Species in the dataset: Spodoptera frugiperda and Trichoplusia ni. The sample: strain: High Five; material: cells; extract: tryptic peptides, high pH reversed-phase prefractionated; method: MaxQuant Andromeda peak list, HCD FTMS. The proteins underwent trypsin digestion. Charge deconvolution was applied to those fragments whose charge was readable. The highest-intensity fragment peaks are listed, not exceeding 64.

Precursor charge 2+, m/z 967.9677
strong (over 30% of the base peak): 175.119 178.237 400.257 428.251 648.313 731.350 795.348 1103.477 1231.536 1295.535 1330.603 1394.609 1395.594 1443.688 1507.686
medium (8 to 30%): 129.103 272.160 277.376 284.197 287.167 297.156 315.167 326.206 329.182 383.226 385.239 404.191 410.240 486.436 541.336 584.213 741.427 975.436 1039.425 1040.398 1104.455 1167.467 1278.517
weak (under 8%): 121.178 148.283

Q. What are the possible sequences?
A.
#1 GVTGLIVQQEDM[+15.9949]PFNDR (secure, 99%)

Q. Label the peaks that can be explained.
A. 129.10 [a2] | 175.12 [y1] | 272.16 [int TGL] | 284.20 [int GLI] | 297.16 [b4-H2O] | 315.17 [b4] | 400.26 [a5] | 404.19 [y3] | 410.24 [b5-H2O] | 428.25 [b5] | 541.34 [b6] | 648.31 [y5] | 731.35 [y6-CH4SO] | 795.35 [y6] | 1039.43 [y8] | 1103.48 [y9-CH4SO] | 1167.47 [y9] | 1231.54 [y10-CH4SO] | 1278.52 [y10-NH3] | 1295.54 [y10] | 1330.60 [y11-CH4SO] | 1394.61 [y11] | 1443.69 [y12-CH4SO] | 1507.69 [y12]

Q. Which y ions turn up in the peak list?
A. y1, y3, y5, y6, y8, y9, y10, y11 and y12.

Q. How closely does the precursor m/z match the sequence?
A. Using the theoretical m/z of 967.9675, one obtains an error of +0.2 ppm.

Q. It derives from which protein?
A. DNA-directed RNA polymerase subunit beta (LOC118266689, A0A2H1VAK1, Spodoptera frugiperda), residues 907 to 923 (other genes whose proteins hold it: 1).